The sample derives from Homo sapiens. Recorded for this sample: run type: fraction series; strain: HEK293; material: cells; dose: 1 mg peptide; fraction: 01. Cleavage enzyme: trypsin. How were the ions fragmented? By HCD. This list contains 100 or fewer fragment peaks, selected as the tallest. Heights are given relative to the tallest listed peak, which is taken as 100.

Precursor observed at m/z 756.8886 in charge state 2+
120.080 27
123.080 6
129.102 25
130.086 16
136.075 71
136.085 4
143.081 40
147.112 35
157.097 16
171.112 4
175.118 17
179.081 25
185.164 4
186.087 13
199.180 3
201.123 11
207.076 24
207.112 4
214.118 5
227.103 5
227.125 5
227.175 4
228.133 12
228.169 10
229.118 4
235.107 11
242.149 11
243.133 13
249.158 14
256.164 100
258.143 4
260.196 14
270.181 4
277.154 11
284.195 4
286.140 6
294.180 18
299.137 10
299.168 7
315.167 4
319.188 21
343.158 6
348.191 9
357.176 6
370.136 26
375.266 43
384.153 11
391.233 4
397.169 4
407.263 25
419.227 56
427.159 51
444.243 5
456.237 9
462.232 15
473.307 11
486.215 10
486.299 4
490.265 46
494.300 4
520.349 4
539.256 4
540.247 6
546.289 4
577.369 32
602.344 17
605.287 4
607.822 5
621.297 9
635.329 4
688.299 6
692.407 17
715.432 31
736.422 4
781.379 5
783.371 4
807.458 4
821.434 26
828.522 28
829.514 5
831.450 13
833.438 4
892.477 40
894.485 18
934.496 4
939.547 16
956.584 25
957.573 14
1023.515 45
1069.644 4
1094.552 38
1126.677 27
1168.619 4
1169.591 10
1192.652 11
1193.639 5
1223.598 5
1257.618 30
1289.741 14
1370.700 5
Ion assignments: 120.080 = F immonium; 129.102 = y1-H2O; 130.086 = y1-NH3; 136.075 = Y immonium; 143.081 = b1; 147.112 = y1; 171.112 = int(GL); 199.180 = int(LL-CO); 207.112 = int(YA-CO); 227.175 = int(LL); 228.169 = a2; 235.107 = int(YA); 256.164 = b2; 277.154 = y2-NH3; 284.195 = int(GLL); 286.140 = int(DGL); 294.180 = y2; 348.191 = int(IYA); 391.233 = a3; 407.263 = y3; 419.227 = b3; 490.265 = b4; 520.349 = y4; 577.369 = y5; 621.297 = b5; 821.434 = y7; 892.477 = y8; 1023.515 = y9; 1094.552 = y10; 1257.618 = y11; 1370.700 = y12
Peptide candidates:
* (carb)-VIYAMAEDGLLFK: 99%
Modifications: carbamylation on the N-terminus; Monoisotopic mass: 1511.7694 Da; Precursor mass error: -4.5 ppm; Explained intensity: 49%; Bonds covered: 11 of 12; Order not shown by the fragments: E7-D8